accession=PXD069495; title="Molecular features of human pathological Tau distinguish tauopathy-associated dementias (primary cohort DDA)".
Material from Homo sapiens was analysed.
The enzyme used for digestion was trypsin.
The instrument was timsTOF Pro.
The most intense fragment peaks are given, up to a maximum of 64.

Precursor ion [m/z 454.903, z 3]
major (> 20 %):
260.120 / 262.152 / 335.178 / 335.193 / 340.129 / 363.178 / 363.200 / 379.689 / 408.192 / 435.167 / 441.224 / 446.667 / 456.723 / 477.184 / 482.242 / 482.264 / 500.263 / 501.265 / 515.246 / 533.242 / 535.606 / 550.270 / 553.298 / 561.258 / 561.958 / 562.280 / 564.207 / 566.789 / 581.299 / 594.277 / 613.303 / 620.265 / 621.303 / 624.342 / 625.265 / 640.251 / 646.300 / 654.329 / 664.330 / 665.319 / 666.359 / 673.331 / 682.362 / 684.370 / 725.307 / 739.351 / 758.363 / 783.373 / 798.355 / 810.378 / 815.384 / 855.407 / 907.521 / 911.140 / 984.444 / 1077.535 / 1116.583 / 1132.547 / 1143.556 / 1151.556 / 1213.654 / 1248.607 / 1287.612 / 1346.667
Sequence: LKHEC[Propionamide]GAAFTSK (confidence 99%)
Elemental formula: C59H95N17O18S | Calculated monoisotopic mass: 1361.6762 Da | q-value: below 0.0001
Fragment assignments:
335.193	y3
441.224	b8(2+)
482.264	y4
553.298	y5
561.258	y10(2+)
624.342	y6
664.330	b5-H2O
665.319	b5-NH3
739.351	b6
810.378	b7
855.407	y8
984.444	y9